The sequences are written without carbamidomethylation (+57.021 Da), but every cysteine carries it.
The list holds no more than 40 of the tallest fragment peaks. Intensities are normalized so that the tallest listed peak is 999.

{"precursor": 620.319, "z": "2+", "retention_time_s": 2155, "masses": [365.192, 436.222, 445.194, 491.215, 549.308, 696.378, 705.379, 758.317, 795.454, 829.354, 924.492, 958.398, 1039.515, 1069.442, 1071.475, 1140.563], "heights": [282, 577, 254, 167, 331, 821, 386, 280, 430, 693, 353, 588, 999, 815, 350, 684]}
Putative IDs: {"VTDEVFIAMSK": "confident"}
Modifications: none
Chemical formula: C55H90N12O18S
Matched intensity: 52%
Backbone bonds with an ion: 7 of 10
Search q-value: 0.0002
Precursor neutral mass: 1238.623 Da
Labelled peaks:
y4 436.222
b4 445.194
int. DEVF 491.215
y5 549.308
y6 696.378
y8 924.492
y9 1039.515
y10 1140.563

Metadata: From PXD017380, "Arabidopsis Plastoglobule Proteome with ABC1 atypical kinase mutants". Organism: Arabidopsis thaliana. The sample: strain: Col-0; time: 2.5 weeks growth; medium: soil, 16 hour photoperiod. The protease here was trypsin. Instrument of acquisition: Q Exactive.